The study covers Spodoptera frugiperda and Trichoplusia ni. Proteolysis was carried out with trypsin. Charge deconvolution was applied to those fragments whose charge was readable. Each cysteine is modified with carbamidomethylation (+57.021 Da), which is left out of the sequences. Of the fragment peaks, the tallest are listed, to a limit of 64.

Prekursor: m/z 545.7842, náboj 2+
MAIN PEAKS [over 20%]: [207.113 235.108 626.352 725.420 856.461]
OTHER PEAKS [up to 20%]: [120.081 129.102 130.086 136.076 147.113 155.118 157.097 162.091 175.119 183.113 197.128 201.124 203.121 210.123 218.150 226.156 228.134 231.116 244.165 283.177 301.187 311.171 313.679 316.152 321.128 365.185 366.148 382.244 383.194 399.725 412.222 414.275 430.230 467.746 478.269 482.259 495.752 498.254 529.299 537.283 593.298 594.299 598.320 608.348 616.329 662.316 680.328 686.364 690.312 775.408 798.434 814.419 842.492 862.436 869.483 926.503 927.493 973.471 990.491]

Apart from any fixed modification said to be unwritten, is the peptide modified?
No modifications to list.

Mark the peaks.
147.11 -> y1 | 244.17 -> y2 | 301.19 -> y3 | 430.23 -> y4 | 529.30 -> y5 | 626.35 -> y6 | 313.68 -> y6^2 | 725.42 -> y7 | 856.46 -> y8 | 235.11 -> b2 | 366.15 -> b3 | 129.10 -> y1-H2O | 130.09 -> y1-NH3 | 226.16 -> y2-H2O | 283.18 -> y3-H2O | 412.22 -> y4-H2O | 207.11 -> a2 | 197.13 -> VP internal | 203.12 -> MV-CO internal | 231.12 -> MV internal | 383.19 -> PVEG internal | 120.08 -> immonium F

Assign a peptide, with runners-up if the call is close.
SFMVPVEGPK
Probability: 99%